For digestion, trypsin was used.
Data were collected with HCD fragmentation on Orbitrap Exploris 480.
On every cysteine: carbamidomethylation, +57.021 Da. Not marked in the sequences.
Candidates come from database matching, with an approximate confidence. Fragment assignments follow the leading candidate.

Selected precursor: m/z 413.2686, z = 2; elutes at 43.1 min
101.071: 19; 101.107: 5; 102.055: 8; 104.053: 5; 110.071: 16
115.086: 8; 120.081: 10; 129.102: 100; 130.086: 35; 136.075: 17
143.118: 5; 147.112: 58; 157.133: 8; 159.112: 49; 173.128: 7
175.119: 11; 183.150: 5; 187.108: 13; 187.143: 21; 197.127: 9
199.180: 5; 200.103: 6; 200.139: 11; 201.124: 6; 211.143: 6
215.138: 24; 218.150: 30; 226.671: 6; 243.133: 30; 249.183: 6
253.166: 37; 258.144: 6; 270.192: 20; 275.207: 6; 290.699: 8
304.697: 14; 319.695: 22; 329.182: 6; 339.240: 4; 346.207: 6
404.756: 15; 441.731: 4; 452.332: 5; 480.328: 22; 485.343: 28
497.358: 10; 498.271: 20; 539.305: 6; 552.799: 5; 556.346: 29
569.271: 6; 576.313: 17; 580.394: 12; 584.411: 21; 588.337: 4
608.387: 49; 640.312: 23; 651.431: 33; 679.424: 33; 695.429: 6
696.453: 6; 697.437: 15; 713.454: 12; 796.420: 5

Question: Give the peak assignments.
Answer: y(1) +K = 147.112; y(2) +A = 218.150; y(3) +Q = 346.207; y(5) +PL = 556.346; b(2) +IR = 270.192; b(4) +PL = 480.328; b(5) +Q = 608.387; b(5)(2+) = 304.697; b(6) +A = 679.424; y(1)-18 = 129.102; y(1)-17 = 130.086; y(2)-18 = 200.139; y(2)-17 = 201.124; y(3)-17 = 329.182; b(2)-17 = 253.166; a(4) = 452.332; a(5) = 580.394; a(6) = 651.431; parent-17(2+) = 404.756; Imm-Q = 101.071; Imm-K = 101.107

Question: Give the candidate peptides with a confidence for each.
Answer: IRPLQAK
Estimated probability: 0.90